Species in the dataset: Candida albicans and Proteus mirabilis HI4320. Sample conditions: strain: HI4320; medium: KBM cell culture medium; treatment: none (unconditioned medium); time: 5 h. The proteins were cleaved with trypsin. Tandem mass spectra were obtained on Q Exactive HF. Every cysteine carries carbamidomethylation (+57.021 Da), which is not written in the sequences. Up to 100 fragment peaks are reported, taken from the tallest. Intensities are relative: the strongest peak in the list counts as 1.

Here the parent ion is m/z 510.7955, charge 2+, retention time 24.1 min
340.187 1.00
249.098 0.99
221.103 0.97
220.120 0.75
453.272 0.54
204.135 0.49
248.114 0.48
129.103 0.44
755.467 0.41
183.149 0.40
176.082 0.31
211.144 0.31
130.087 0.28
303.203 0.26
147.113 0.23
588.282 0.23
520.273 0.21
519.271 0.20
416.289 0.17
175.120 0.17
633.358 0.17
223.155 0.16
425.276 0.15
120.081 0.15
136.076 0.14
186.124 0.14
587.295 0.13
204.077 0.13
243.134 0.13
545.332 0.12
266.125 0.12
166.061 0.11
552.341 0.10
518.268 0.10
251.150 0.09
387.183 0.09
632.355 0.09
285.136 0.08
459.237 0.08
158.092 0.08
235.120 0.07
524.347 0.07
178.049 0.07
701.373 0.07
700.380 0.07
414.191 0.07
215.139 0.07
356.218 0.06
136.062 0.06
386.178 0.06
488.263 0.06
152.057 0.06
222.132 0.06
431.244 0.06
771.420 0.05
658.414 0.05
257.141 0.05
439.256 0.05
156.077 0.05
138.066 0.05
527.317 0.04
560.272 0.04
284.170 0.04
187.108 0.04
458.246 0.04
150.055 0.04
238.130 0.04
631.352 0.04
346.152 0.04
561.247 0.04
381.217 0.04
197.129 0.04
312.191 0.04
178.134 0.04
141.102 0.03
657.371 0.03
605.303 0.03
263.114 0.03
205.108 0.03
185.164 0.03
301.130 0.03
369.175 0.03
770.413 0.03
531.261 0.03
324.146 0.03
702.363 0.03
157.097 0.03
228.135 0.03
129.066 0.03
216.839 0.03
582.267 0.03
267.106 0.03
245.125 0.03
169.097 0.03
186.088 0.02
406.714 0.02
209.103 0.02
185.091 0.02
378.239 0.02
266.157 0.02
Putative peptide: QHPIEIVGK
ID confidence: near certain, 99%
Protein match: Ketol-acid reductoisomerase (NADP(+)) (ilvC, B4F1U6)
Residues: 467-475
Taxon: Proteus mirabilis
Order taken from the database: Q1-H2
Annotated peaks: 147.113 (y1), 204.135 (y2), 303.203 (y3), 416.289 (y4), 545.332 (y5), 658.414 (y6), 755.467 (y7), 378.239 (y7++), 266.125 (b2), 605.303 (b5), 129.103 (y1-H2O), 130.087 (y1-NH3), 186.124 (y2-H2O), 187.108 (y2-NH3), 527.317 (y5-H2O), 248.114 (b2-H2O), 249.098 (b2-NH3), 346.152 (b3-NH3), 458.246 (b4-H2O), 459.237 (b4-NH3), 587.295 (b5-H2O), 588.282 (b5-NH3), 700.380 (b6-H2O), 238.130 (a2), 340.187 (int PIE), 356.218 (int IEI), 453.272 (int PIEI), 552.341 (int PIEIV)